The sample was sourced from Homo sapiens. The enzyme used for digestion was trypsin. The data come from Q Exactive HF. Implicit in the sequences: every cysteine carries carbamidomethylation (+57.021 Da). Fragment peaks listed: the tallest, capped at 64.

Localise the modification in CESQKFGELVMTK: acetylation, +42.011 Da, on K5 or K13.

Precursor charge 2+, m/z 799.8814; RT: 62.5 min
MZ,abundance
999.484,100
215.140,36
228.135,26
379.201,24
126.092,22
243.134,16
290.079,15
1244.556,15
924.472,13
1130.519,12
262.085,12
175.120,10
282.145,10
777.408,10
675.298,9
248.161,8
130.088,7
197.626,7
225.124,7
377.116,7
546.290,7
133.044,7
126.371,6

The assignment to K5 agrees with y3 at 379.201, y7 at 777.408 and y8 at 924.472, while the assignment to K13 does not. The peptide is CESQK(+42.01)FGELVMTK; the site is K5.

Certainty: 99%
Peak assignments:
| m/z | ion |
|---|---|
| 126.092 | immonium K(ac)-NH3 |
| 130.088 | y1-NH3 |
| 133.044 | a1 |
| 248.161 | y2 |
| 262.085 | a2 |
| 290.079 | b2 |
| 377.116 | b3 |
| 379.201 | y3 |
| 777.408 | y7 |
| 924.472 | y8 |